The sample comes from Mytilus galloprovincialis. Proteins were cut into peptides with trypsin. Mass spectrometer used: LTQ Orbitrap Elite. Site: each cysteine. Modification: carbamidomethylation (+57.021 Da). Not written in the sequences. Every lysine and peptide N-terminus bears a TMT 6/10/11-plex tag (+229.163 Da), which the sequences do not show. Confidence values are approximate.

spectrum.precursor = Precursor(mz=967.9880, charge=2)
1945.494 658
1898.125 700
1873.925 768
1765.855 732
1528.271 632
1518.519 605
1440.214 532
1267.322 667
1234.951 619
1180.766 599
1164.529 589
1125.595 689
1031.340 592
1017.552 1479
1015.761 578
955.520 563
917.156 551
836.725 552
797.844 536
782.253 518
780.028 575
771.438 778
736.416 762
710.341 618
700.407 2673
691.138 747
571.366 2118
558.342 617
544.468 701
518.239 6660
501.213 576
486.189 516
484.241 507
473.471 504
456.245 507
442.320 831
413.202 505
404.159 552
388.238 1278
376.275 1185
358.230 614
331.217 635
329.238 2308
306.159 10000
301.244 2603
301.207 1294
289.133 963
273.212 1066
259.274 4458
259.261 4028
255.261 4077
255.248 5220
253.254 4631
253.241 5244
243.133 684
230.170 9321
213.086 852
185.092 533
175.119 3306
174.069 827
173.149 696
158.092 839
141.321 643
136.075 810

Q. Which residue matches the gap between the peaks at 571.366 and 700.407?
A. The spacing of 129.041 matches glutamate (E), whose residue mass is 129.043.

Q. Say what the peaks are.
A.
158.092 y1-NH3
175.119 y1
230.170 intact tag
289.133 y2-NH3
301.244 a1
306.159 y2
329.238 b1
404.159 y3-NH3
442.320 b2
501.213 y4-NH3
518.239 y4
571.366 b3
700.407 b4
771.438 b5
955.520 b7
1164.529 y10

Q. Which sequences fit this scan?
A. VIEEAPSTFVDPDMR [very strong, 99%]